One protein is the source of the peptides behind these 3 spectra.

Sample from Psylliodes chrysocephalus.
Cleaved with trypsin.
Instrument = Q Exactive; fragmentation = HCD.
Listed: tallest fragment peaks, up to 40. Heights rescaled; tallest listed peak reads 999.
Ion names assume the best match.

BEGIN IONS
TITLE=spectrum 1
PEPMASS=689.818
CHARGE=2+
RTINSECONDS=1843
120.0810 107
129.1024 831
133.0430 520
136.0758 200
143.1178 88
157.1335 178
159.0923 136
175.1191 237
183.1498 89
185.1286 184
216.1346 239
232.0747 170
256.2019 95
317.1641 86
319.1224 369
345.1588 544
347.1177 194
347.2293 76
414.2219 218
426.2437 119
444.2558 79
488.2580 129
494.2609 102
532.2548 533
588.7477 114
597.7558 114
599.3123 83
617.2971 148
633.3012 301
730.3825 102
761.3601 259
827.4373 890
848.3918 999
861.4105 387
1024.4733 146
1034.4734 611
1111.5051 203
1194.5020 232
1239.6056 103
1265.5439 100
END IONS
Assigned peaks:
175.1191 y1 +R
532.2548 y4 +PME
633.3012 y5 +T
761.3601 y6 +Q
848.3918 y7 +S
1034.4734 y8 +W
1194.5020 y9 +C[+57.0215]
597.7558 y9++
1265.5439 y10 +A
185.1286 b2 +IA
345.1588 b3 +C[+57.0215]
588.7477 y9-H2O++
157.1335 a2
317.1641 a3
232.0747 internal-AC[+57.0215]
319.1224 internal-C[+57.0215]W-CO
347.1177 internal-C[+57.0215]W
133.0430 imm(C(cam))
159.0923 imm(W)
Candidates, best first: {"IAC[+57.0215]WSQTPMER": "99%"}

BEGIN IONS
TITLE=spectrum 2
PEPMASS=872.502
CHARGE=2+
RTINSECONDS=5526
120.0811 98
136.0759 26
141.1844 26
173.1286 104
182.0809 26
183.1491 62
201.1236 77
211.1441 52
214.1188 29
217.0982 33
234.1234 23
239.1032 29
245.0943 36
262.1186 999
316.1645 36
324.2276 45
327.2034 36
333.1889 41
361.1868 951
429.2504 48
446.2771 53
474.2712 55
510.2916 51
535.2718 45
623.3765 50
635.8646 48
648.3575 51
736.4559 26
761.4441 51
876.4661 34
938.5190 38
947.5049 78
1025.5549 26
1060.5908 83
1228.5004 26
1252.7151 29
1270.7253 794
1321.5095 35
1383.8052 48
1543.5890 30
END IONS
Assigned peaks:
535.2718 y5
648.3575 y6 +L
761.4441 y7 +I
876.4661 y8 +D
947.5049 y9 +A
1060.5908 y10 +L
1270.7253 y12 +PI
635.8646 y12++
1383.8052 y13 +I
262.1186 b2 +FN
361.1868 b3 +V
474.2712 b4 +I
1252.7151 y12-H2O
245.0943 b2-NH3
234.1234 a2
333.1889 a3
446.2771 a4
173.1286 internal-LS-CO
183.1491 internal-IP-CO
201.1236 internal-LS
211.1441 internal-IP
214.1188 internal-NV
324.2276 internal-IPI
327.2034 internal-NVI
510.2916 internal-PILAD
623.3765 internal-PILADI
120.0811 imm(F)
Candidates, best first: {"FNVIPILADILSDSVK": "99%"}

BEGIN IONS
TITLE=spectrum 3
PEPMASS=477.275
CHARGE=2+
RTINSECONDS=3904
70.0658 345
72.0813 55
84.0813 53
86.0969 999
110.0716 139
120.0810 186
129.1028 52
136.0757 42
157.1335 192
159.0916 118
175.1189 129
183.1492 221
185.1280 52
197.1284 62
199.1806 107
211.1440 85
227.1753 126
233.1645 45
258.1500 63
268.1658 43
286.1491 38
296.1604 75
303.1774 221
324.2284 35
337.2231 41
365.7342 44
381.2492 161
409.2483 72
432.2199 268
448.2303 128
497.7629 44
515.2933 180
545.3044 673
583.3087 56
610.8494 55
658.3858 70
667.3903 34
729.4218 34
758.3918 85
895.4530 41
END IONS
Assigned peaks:
175.1189 y1 +R
303.1774 y2 +Q
432.2199 y3 +E
545.3044 y4 +L
658.3858 y5 +I
729.4218 y6 +A
296.1604 b3 +[-17.0265]-QLA
409.2483 b4 +I
286.1491 y2-NH3
197.1284 a2
268.1658 a3
381.2492 a4
157.1335 internal-LA-CO
185.1280 internal-LA
199.1806 internal-IL-CO
227.1753 internal-IL
86.0969 imm(L/I)
Candidates, best first: {"[-17.0265]-QLAILEQR": "99%"}

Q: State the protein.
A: ATPase V1 complex subunit H C-terminal domain-containing protein (PSYICH_LOCUS10619, A0A9P0D3Q9).

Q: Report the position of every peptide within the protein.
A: IACWSQTPMER (162-172), FNVIPILADILSDSVK (296-311), QLAILEQR (350-357).

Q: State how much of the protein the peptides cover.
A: Coverage = 35/524 residues = 7%.